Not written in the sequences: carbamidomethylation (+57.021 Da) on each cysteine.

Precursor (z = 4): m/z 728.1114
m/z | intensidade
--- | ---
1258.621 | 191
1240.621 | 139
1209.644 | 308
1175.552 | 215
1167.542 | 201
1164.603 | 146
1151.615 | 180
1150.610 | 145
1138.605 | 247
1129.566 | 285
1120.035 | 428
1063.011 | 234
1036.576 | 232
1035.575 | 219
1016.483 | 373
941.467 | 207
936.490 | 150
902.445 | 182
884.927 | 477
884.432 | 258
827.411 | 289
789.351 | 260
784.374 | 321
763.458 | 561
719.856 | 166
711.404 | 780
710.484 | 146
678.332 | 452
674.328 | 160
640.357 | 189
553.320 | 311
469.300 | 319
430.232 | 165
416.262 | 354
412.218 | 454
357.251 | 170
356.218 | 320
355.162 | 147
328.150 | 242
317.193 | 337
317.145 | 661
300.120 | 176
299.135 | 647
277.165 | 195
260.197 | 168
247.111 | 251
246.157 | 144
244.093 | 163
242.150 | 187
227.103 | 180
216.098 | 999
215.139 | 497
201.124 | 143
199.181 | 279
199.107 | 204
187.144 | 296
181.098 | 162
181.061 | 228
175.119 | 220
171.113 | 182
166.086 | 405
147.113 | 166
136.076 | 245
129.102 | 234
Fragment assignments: [(175.12, "y1 +R"), (246.16, "y2 +A"), (317.19, "y3 +A"), (416.26, "y4 +V"), (553.32, "y5 +H"), (277.17, "y5²⁺"), (763.46, "y7 +PL"), (1035.58, "y10 +GNT"), (884.43, "y16²⁺"), (216.10, "b2 +SQ"), (317.15, "b3 +T"), (430.23, "b4 +L"), (299.14, "b3-H2O"), (300.12, "b3-NH3"), (412.22, "b4-H2O"), (242.15, "int VAA"), (244.09, "int GGE"), (884.93, "y16²⁺ M+1"), (1036.58, "y10 M+1")]
Potential peptides:
* SQTLIQNGGEIDCVDKDGNTPLHVAAR as its M+1 isotope: likely
* SQTLIQN[+0.9840]GGEIDCVDKDGNTPLHVAAR: long shot
Source protein: Serine/threonine-protein phosphatase 6 regulatory ankyrin repeat subunit B (ANKRD44, Q8N8A2)
Residues: 322-348
Organism: Homo sapiens
Neutral mass: 2908.416 Da (M+1 peak)

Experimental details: Sample origin: Homo sapiens. Recorded for this sample: clinical group: histologically normal; time: adult; material: CD8+ T cells; extract: SDS-PAGE gel protein fractionation; method: gel fractionation, LTQ Orbitrap Elite; fraction: 09. Proteins were cut into peptides with trypsin. Fragmentation | HCD.